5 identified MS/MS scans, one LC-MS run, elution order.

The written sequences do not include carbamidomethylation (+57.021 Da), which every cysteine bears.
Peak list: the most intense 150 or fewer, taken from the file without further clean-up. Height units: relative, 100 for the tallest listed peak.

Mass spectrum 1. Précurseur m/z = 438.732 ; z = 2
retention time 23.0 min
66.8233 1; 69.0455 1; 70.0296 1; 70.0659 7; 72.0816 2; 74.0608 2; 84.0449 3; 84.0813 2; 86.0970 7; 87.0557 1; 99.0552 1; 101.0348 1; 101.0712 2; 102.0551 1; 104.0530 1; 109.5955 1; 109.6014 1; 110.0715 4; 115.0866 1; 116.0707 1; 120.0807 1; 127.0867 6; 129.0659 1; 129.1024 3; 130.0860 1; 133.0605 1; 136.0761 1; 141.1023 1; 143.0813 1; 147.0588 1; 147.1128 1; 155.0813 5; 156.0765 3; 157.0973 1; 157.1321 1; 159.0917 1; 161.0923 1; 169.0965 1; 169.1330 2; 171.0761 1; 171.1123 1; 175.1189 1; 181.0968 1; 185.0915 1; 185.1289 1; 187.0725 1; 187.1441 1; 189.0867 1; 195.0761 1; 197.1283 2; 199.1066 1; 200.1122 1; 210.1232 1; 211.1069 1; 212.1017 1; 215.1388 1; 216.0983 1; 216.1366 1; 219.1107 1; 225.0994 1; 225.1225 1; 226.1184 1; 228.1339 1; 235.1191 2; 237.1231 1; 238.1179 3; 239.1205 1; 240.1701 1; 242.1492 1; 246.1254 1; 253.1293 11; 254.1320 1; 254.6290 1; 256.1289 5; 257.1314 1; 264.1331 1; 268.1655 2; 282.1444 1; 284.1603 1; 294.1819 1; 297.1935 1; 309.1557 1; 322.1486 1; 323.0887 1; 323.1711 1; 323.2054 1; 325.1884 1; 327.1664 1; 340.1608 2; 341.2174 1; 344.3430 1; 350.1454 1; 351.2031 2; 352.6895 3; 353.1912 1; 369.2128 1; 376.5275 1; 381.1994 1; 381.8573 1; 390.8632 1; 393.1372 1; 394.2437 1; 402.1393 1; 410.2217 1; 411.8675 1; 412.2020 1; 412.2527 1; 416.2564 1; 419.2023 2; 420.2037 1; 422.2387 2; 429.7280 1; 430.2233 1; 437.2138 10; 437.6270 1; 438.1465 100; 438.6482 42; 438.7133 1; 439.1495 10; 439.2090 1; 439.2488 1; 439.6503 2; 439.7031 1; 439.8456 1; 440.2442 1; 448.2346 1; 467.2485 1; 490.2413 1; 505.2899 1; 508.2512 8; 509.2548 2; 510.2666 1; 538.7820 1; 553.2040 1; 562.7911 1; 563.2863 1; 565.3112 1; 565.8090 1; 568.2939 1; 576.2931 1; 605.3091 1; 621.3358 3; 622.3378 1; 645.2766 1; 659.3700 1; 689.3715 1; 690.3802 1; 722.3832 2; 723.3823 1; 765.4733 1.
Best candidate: GPTLAPSPH
Estimated probability: 0.99
Formula: C39H61N11O12
Cleavages seen: 8 of 8
Peaks accounted for:
70.0659,Imm-P
74.0608,Imm-T
86.0970,Imm-L/I
110.0715,Imm-H
127.0867,a2
141.1023,int. AP-CO
155.0813,b2
156.0765,y1
157.0973,int. PS-CO
157.1321,int. LA-CO
169.0965,int. AP
171.1123,int. PT-CO
181.0968,int. PT-H2O
185.0915,int. PS
185.1289,int. LA
187.1441,int. TL-CO
197.1283,int. TL-H2O
199.1066,int. PT
200.1122,int. PT isotope
215.1388,int. TL
219.1107,y4^2
228.1339,a3
235.1191,y2-H2O
238.1179,b3-H2O
239.1205,b3-H2O isotope
253.1293,y2
254.1320,y2 isotope
254.6290,y5^2
256.1289,b3
257.1314,b3 isotope
264.1331,int. PSP-H2O
282.1444,int. PSP
322.1486,y3-H2O
340.1608,y3
341.2174,a4
351.2031,b4-H2O
352.6895,y7-H2O^2
353.1912,y7-H2O^2 isotope
369.2128,b4
410.2217,y8^2
419.2023,y4-H2O
420.2037,y4-H2O isotope
422.2387,b5-H2O
429.7280,precursor-H2O^2
430.2233,precursor-NH3^2
490.2413,y5-H2O
508.2512,y5
509.2548,y5 isotope
621.3358,y6
622.3378,y6 isotope
722.3832,y7
723.3823,y7 isotope

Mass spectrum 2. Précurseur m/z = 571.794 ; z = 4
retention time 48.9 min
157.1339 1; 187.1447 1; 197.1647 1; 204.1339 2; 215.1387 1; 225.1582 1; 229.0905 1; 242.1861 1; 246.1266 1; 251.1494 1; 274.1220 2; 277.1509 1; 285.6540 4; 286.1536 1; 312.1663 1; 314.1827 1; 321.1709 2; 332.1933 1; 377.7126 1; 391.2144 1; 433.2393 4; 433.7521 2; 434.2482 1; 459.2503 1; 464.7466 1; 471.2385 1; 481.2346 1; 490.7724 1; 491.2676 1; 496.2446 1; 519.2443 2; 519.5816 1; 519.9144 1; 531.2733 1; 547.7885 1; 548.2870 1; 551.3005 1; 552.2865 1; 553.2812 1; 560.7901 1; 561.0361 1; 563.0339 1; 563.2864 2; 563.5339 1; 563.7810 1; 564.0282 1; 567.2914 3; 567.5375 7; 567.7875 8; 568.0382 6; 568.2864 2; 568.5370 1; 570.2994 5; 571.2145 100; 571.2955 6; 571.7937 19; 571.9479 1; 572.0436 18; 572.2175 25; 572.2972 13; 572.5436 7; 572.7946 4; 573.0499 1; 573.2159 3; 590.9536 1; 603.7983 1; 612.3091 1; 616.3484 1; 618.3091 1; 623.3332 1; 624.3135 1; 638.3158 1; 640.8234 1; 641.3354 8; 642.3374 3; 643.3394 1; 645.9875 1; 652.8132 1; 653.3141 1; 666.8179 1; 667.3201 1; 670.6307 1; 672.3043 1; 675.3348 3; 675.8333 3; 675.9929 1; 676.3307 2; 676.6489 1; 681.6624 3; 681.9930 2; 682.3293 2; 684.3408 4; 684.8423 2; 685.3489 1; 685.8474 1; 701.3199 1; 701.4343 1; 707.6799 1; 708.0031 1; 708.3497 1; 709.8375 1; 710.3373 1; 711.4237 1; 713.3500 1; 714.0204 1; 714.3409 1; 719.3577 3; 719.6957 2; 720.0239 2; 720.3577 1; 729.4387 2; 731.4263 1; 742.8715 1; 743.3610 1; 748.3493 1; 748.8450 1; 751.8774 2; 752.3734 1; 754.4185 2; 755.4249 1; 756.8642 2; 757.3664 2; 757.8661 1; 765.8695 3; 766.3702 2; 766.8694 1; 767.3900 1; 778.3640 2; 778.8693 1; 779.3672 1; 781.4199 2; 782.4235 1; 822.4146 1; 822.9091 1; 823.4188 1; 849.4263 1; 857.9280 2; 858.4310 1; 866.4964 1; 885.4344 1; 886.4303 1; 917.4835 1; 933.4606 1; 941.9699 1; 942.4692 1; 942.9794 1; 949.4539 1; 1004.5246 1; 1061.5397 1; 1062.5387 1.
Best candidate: KLCLTLHNNEGSYLAHTQGK
Estimated probability: 0.99
Formula: C98H158N30O31S
Cleavages seen: 19 of 19
Peaks accounted for:
187.1447,int. LT-CO
204.1339,y2
215.1387,int. LT
225.1582,b2-NH3
242.1861,b2
246.1266,int. LC-CO
251.1494,int. LH
274.1220,int. LC
285.6540,y5^2
286.1536,y5^2 isotope
312.1663,y6-H2O^2
314.1827,y3-H2O
321.1709,y6^2
332.1933,y3
377.7126,y7^2
433.2393,y4
433.7521,b7^2
459.2503,y8^2
490.7724,b8^2
519.2443,y14^3
519.5816,y14^3 isotope
519.9144,y14^3 2nd isotope
531.2733,y10^2
547.7885,b9^2
548.2870,b9^2 isotope
552.2865,y5-H2O
553.2812,y5-NH3
567.2914,precursor-H2O^4
567.5375,precursor-NH3^4
567.7875,precursor-NH3^4 isotope
568.0382,precursor-NH3^4 2nd isotope
568.2864,precursor-NH3^4 3rd isotope
571.7937,precursor^4
572.0436,precursor^4 isotope
572.2972,precursor^4 2nd isotope
572.5436,precursor^4 3rd isotope
603.7983,b10-NH3^2
612.3091,b10^2
616.3484,b5
623.3332,y6-H2O
624.3135,y6-NH3
640.8234,b11^2
641.3354,y6
642.3374,y6 isotope
643.3394,y6 2nd isotope
652.8132,y12^2
653.3141,y12^2 isotope
675.3348,b12-H2O^2
675.8333,b12-NH3^2
676.3307,b12-NH3^2 isotope
681.6624,y18^3
681.9930,y18^3 isotope
682.3293,y18^3 2nd isotope
684.3408,b12^2
684.8423,b12^2 isotope
685.3489,b12^2 2nd isotope
685.8474,b12^2 3rd isotope
701.3199,y13-NH3^2
701.4343,a6
709.8375,y13^2
710.3373,y13^2 isotope
711.4237,b6-H2O
713.3500,b19^3
719.3577,y19^3
719.6957,y19^3 isotope
720.0239,y19^3 2nd isotope
720.3577,y19^3 3rd isotope
729.4387,b6
754.4185,y7
755.4249,y7 isotope
756.8642,b13-H2O^2
757.3664,b13-H2O^2 isotope
757.8661,b13-H2O^2 2nd isotope
765.8695,b13^2
766.3702,b13^2 isotope
766.8694,b13^2 2nd isotope
778.3640,y14^2
778.8693,y14^2 isotope
779.3672,y14^2 2nd isotope
822.4146,b14^2
822.9091,b14^2 isotope
849.4263,b15-NH3^2
857.9280,b15^2
858.4310,b15^2 isotope
866.4964,b7
885.4344,y16^2
917.4835,y8
933.4606,y17-NH3^2
941.9699,y17^2
942.4692,y17^2 isotope
942.9794,y17^2 2nd isotope
1004.5246,y9
1061.5397,y10
1062.5387,y10 isotope

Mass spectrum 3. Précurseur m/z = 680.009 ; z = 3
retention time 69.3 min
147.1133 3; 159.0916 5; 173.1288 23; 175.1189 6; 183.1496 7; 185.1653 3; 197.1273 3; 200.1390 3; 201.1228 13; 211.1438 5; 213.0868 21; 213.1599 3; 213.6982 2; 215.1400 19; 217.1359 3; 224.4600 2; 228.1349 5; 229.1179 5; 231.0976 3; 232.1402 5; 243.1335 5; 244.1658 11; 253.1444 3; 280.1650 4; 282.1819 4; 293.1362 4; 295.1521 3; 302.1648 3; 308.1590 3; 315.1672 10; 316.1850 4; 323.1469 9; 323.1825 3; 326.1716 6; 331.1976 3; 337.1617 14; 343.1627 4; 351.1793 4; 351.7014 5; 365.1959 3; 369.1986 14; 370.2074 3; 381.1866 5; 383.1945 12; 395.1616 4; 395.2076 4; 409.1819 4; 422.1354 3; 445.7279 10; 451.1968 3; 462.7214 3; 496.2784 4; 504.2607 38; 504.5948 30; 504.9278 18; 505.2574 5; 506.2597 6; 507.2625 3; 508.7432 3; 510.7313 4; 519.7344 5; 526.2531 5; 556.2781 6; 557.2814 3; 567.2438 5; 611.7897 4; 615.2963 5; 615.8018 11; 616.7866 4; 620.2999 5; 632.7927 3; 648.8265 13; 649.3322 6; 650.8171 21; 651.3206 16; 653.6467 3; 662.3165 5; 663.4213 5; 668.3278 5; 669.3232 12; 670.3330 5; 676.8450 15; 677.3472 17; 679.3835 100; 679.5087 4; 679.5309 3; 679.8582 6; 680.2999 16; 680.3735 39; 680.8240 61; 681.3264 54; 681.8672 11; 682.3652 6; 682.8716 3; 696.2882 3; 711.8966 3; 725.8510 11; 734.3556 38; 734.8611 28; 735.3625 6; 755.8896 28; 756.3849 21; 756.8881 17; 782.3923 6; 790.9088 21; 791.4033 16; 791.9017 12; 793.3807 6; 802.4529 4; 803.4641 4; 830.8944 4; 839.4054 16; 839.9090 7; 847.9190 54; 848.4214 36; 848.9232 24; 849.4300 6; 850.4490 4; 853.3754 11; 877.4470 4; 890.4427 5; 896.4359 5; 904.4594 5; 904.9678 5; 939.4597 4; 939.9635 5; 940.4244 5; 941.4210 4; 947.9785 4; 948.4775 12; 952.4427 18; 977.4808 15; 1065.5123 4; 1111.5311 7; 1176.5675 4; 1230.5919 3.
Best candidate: [Acetyl]-TSLNLDLQSQNIYHHGR
Estimated probability: 0.99
Formula: C87H136N28O29
Cleavages seen: 15 of 16
Peaks accounted for:
175.1189,y1
213.0868,b2-H2O
231.0976,b2
232.1402,y2
315.1672,int. SLN
316.1850,a3
326.1716,b3-H2O
343.1627,int. NLD
369.1986,y3
383.1945,y6-NH3^2
506.2597,y4
507.2625,y4 isotope
556.2781,y9^2
611.7897,y10-NH3^2
620.2999,y10^2
668.3278,b6-H2O
669.3232,y5
676.8450,y11^2
677.3472,y11^2 isotope
725.8510,y12-NH3^2
734.3556,y12^2
734.8611,y12^2 isotope
735.3625,y12^2 2nd isotope
782.3923,y6
790.9088,y13^2
791.4033,y13^2 isotope
791.9017,y13^2 2nd isotope
839.4054,y14-NH3^2
839.9090,y14-NH3^2 isotope
847.9190,y14^2
848.4214,y14^2 isotope
848.9232,y14^2 2nd isotope
849.4300,y14^2 3rd isotope
896.4359,y7
904.4594,y15^2
904.9678,y15^2 isotope
939.4597,y16-NH3^2
939.9635,y16-NH3^2 isotope
947.9785,y16^2
1111.5311,y9

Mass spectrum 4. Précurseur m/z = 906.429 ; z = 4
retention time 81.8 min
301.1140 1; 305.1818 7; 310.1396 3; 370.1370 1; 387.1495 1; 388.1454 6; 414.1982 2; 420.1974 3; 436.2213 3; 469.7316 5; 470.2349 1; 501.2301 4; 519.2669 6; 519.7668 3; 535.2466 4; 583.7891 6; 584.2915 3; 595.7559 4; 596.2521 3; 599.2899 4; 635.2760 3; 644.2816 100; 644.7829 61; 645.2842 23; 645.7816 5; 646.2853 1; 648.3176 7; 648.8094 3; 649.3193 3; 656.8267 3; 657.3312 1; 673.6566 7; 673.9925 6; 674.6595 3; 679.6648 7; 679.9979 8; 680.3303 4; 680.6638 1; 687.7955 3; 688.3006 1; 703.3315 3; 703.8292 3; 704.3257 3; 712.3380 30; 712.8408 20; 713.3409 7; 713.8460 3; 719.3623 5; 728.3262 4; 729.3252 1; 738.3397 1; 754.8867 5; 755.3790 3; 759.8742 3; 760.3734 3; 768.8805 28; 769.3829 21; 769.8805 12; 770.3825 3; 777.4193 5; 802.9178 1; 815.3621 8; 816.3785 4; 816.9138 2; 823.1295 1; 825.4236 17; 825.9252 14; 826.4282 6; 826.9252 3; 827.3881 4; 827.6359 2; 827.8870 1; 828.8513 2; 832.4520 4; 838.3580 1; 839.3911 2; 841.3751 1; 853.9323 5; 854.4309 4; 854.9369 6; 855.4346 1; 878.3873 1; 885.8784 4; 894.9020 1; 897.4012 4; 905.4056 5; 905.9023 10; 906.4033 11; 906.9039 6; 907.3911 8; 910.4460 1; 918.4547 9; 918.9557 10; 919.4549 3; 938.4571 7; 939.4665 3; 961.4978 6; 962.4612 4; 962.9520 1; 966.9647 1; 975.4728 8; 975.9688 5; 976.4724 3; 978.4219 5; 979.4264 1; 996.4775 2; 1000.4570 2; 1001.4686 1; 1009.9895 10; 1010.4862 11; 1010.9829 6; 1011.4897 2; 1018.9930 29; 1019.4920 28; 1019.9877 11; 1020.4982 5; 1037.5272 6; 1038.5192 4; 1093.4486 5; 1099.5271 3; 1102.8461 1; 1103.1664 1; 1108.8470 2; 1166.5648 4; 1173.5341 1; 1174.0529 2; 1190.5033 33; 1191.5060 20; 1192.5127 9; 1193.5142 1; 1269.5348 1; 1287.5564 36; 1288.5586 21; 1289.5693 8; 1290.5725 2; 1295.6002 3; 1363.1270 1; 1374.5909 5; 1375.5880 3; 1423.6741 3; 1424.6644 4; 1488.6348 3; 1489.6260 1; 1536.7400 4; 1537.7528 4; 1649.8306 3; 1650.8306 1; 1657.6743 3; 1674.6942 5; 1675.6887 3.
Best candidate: [Acetyl]-EKKDIDHETVVEEQIIGENSPPDYSEYMTGK
Estimated probability: 0.90
Formula: C156H240N38O59S
Cleavages seen: 13 of 30
Peaks accounted for:
301.1140,int. GEN
305.1818,y3
310.1396,int. PPD
387.1495,int. EEQ
388.1454,int. GENS
414.1982,int. IGEN
436.2213,y4
595.7559,y10^2
596.2521,y10^2 isotope
599.2899,y5
635.2760,y11-H2O^2
644.2816,y11^2
644.7829,y11^2 isotope
645.2842,y11^2 2nd isotope
645.7816,y11^2 3rd isotope
687.7955,y12^2
688.3006,y12^2 isotope
728.3262,y6
729.3252,y6 isotope
815.3621,y7
828.8513,y15-H2O^2
885.8784,y16-NH3^2
918.4547,b15^2
918.9557,b15^2 isotope
919.4549,b15^2 2nd isotope
978.4219,y8
979.4264,y8 isotope
1093.4486,y9
1190.5033,y10
1191.5060,y10 isotope
1192.5127,y10 2nd isotope
1193.5142,y10 3rd isotope
1269.5348,y11-H2O
1287.5564,y11
1288.5586,y11 isotope
1289.5693,y11 2nd isotope
1290.5725,y11 3rd isotope
1374.5909,y12
1375.5880,y12 isotope
1488.6348,y13
1489.6260,y13 isotope
1657.6743,y15-NH3
1674.6942,y15
1675.6887,y15 isotope

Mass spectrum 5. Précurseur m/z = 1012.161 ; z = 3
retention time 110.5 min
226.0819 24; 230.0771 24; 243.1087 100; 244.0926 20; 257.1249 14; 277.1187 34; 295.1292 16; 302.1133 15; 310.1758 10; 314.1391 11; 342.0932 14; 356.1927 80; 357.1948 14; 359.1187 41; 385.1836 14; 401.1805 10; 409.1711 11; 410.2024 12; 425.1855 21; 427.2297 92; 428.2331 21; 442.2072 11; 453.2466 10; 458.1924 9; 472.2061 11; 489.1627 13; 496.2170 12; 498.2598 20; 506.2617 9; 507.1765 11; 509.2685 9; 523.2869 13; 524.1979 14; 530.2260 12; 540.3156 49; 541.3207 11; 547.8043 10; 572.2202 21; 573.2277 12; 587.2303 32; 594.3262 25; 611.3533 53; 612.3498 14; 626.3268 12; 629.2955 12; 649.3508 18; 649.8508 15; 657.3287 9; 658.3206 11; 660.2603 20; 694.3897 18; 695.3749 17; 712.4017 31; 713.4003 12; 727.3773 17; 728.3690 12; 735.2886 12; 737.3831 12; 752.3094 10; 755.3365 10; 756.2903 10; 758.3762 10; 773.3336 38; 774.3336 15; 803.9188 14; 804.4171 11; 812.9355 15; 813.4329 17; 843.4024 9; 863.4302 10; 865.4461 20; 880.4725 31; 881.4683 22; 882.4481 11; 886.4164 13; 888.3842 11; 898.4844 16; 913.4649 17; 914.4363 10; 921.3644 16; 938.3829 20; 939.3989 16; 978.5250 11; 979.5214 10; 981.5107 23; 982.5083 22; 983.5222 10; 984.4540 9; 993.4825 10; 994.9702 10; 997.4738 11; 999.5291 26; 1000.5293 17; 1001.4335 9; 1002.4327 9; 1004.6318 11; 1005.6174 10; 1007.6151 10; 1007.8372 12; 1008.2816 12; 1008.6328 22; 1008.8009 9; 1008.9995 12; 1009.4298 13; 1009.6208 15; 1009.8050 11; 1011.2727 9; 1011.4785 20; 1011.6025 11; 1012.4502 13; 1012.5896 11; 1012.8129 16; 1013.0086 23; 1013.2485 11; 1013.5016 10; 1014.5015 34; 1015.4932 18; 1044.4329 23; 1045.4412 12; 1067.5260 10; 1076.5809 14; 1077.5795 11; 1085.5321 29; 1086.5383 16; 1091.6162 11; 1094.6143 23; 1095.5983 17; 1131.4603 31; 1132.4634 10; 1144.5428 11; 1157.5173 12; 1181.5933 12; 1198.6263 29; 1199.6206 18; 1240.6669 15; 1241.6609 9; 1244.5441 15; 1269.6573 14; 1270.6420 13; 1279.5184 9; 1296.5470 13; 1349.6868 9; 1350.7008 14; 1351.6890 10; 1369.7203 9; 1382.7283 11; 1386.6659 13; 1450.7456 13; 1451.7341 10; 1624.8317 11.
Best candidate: NQLALATWTIQGAANALSGDVWDIDNEF with an M+1 precursor
Estimated probability: 0.90
Formula: C135H201N35O45
Cleavages seen: 16 of 27
Peaks accounted for:
226.0819,b2-NH3
230.0771,int. DN
243.1087,b2
244.0926,int. NE
257.1249,int. QGA
277.1187,y2-H2O
295.1292,y2
302.1133,int. WD
356.1927,b3
357.1948,b3 isotope
359.1187,int. DNE
401.1805,int. DVW
409.1711,y3
410.2024,b4-NH3
427.2297,b4
428.2331,b4 isotope
472.2061,int. IDNE
507.1765,y4-NH3
523.2869,b5-NH3
524.1979,y4
530.2260,int. WDID
540.3156,b5
541.3207,b5 isotope
594.3262,b6-NH3
611.3533,b6
694.3897,b7-H2O
695.3749,b7-NH3
712.4017,b7
713.4003,b7 isotope
735.2886,y6-NH3
752.3094,y6
880.4725,b8-H2O
881.4683,b8-H2O isotope
898.4844,b8
921.3644,y7-NH3
938.3829,y7
981.5107,b9-H2O
982.5083,b9-H2O isotope
999.5291,b9
1000.5293,b9 isotope
1094.6143,b10-H2O
1095.5983,b10-NH3
1240.6669,b11
1241.6609,b11 isotope
1279.5184,y11-NH3
1296.5470,y11
1350.7008,b13-H2O
1624.8317,b16

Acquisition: The sample under study is from Homo sapiens. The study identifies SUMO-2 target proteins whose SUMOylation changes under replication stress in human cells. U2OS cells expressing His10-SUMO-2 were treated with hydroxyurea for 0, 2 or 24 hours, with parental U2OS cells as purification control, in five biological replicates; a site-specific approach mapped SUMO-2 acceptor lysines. Sample details: strain: U2OS; extract: His10-SUMO-2 conjugate purification (denaturing). The spectra were recorded with HCD fragmentation.